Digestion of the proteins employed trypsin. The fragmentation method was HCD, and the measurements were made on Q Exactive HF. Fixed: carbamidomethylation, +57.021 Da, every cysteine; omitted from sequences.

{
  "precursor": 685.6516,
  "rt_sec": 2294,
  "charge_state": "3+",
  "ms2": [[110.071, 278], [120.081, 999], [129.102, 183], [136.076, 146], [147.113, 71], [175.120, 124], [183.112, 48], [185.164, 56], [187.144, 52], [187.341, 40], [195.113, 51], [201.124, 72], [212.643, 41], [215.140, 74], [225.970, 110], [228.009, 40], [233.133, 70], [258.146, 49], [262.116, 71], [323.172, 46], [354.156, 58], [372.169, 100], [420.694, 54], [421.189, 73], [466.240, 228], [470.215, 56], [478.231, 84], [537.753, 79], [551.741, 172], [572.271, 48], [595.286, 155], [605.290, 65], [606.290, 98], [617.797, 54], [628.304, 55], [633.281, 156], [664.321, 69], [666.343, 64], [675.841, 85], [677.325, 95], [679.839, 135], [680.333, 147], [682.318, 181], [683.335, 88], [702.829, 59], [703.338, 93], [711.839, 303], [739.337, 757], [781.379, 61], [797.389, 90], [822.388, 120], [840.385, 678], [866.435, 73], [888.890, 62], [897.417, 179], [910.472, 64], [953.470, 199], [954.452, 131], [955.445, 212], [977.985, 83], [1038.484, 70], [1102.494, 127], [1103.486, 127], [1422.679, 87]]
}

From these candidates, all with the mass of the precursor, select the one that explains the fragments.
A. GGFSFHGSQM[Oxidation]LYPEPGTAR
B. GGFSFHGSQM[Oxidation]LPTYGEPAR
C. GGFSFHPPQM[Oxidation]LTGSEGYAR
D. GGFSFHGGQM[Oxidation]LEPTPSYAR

C fits best. Matched b and y ions per candidate: 7 for A, 8 for B, 17 for C and 7 for D.

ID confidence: high, 99%
Assigned peaks:
m/z 110.071: immonium H
m/z 120.081: immonium F
m/z 136.076: immonium Y
m/z 175.120: y1
m/z 187.144: internal-LT-CO
m/z 195.113: internal-PP
m/z 215.140: internal-LT
m/z 262.116: b3
m/z 323.172: internal-PPQ
m/z 354.156: internal-SFH-H2O
m/z 372.169: internal-SFH
m/z 420.694: y8(2+)
m/z 466.240: y4
m/z 478.231: b9(2+)
m/z 551.741: b10(2+)
m/z 595.286: y5
m/z 633.281: b6
m/z 664.321: prec-CH4SO(3+)
m/z 679.839: y13-CH4SO(2+)
m/z 682.318: y6
m/z 702.829: y13-H2O(2+)
m/z 703.338: y13-NH3(2+)
m/z 711.839: y13(2+)
m/z 739.337: y7
m/z 822.388: y8-H2O
m/z 840.385: y8
m/z 897.417: y16(2+)
m/z 953.470: y9
m/z 955.445: b9
m/z 1038.484: b10-CH4SO
m/z 1102.494: b10
m/z 1422.679: y13